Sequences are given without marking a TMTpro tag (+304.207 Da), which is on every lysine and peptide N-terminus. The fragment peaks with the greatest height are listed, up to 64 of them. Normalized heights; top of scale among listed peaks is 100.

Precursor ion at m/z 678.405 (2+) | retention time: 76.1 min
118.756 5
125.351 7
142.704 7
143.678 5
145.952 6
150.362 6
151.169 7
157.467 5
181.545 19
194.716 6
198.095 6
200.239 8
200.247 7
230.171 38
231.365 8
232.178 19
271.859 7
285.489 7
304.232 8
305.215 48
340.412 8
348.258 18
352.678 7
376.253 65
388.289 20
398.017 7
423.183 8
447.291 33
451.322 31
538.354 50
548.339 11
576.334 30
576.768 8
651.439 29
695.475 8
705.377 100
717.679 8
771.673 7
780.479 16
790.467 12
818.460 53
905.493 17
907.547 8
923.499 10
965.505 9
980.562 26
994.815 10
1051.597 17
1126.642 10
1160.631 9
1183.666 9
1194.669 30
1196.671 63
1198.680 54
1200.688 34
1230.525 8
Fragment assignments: 451.32 (y1), 538.35 (y2), 651.44 (y3), 780.48 (y4), 980.56 (y6), 376.25 (b1), 447.29 (b2), 576.33 (b3), 705.38 (b4), 818.46 (b5), 905.49 (b6), 348.26 (a1), 548.34 (a3), 790.47 (a5), 305.22 (cleaved tag)
Leading candidate: AAEELSK
Assignment confidence: 99%
Modifications: only the fixed ones; Elemental formula: C47[13C]14H104N10[15N]4O19; Calculated monoisotopic mass: 1354.7953 Da; Explained intensity: 50%; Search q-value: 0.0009; Protein: Programmed cell death 6-interacting protein (Pdcd6ip, Q9WU78); Residues: 42-48; Neutral mass: 1354.795 Da; Residues whose order the peaks leave open: none

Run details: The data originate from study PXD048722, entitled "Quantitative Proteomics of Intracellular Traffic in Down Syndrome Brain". Species of origin: Mus musculus. Sample details: strain: Ts65Dn x B6C3F1 offspring; material: cerebral cortex synaptic fraction; extract: Triton-insoluble synaptic fraction. The digesting enzyme was trypsin. Data were collected on Orbitrap Fusion.